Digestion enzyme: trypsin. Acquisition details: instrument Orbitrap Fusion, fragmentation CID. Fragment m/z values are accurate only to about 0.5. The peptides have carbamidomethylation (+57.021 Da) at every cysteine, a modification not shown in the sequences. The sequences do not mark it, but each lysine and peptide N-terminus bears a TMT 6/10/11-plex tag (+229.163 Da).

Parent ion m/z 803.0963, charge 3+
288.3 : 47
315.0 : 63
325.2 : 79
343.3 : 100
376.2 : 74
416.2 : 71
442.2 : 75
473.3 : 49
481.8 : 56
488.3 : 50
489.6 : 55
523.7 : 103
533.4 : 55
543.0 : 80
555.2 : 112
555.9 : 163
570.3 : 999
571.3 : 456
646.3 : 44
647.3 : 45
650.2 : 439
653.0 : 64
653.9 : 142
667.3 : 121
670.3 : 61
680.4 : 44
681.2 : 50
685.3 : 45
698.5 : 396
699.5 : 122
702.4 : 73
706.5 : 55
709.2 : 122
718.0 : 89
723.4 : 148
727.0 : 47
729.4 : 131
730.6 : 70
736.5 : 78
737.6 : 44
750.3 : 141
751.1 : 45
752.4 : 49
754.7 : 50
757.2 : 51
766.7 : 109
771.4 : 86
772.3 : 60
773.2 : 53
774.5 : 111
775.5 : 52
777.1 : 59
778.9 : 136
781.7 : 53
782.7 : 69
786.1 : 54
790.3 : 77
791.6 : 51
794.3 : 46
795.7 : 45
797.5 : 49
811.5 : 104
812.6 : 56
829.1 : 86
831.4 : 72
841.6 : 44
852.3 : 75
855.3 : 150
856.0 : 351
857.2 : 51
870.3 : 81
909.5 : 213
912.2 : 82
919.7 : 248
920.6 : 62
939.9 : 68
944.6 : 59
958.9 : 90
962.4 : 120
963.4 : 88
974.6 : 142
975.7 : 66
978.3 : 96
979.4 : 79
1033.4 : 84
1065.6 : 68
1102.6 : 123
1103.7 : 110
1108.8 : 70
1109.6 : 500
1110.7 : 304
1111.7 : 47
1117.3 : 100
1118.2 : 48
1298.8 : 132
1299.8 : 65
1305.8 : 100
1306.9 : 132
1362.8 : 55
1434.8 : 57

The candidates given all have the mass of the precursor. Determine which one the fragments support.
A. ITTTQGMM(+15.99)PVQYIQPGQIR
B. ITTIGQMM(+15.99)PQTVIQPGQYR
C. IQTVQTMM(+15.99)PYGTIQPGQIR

Choose A, ITTTQGMM(+15.99)PVQYIQPGQIR.

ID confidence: 98%
Peak identities:
288.3,y2
343.3,b1
473.3,y4
570.3,y5
571.3,y5 M+1
646.3,b4
650.2,y11(2+)
680.4,y6-H2O
698.5,y6
699.5,y6 M+1
723.4,y12(2+)
774.5,b5
775.5,b5 M+1
811.5,y7
812.6,y7 M+1
919.7,b14(2+)
944.6,b7-H2O
962.4,b7
963.4,b7 M+1
974.6,y8
975.7,y8 M+1
1033.4,y18(2+)
1102.6,y9
1109.6,b8
1110.7,b8 M+1
1117.3,b18(2+)
1298.8,y11
1299.8,y11 M+1
1305.8,b10